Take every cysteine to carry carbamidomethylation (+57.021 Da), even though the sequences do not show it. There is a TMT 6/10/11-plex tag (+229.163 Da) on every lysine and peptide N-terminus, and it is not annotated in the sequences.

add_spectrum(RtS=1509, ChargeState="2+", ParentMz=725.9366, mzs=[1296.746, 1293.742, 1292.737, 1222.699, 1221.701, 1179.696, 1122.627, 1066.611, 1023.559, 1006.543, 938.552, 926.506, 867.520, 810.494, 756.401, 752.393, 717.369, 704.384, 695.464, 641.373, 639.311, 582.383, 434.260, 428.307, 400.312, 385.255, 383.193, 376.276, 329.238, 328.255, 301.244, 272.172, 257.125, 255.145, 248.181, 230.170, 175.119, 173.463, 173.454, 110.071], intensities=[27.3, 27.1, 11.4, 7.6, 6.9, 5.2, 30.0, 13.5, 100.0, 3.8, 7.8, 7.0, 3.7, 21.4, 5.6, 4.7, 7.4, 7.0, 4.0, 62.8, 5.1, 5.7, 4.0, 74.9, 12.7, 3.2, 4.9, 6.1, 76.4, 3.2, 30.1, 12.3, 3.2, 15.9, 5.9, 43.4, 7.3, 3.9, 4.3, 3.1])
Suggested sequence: VVPGLDGAQIPR, probability 99%
Modifications: only the fixed ones
Formula: C62[13C]4H112N17[15N]O18
Intensity explained: 80%
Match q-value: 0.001
From protein: Fatty acid synthase (FASN, P49327)
Protein positions: 1160-1171
Neutral mass: 1449.859 Da
Order not fixed by the main ion series: none
Explained peaks: 175.119 = y1; 230.170 = cleaved tag; 255.145 = y2-NH3; 257.125 = internal-GAQ; 272.172 = y2; 301.244 = a1; 329.238 = b1; 383.193 = internal-PGLD; 385.255 = y3; 400.312 = a2; 428.307 = b2; 582.383 = b4; 641.373 = y6; 695.464 = b5; 756.401 = y7; 810.494 = b6; 867.520 = b7; 926.506 = y9; 938.552 = b8; 1023.559 = y10; 1066.611 = b9; 1122.627 = y11; 1179.696 = b10

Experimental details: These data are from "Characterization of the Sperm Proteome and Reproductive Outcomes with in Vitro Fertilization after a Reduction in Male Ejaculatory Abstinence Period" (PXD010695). The sample material stems from Homo sapiens. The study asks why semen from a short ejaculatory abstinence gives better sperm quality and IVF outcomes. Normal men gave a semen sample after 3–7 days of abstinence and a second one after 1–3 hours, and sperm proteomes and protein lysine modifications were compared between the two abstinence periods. Recorded for this sample: material: sperm from semen; clinical group: normal. Peptides were generated by digestion with trypsin. These are HCD spectra acquired on Orbitrap Fusion.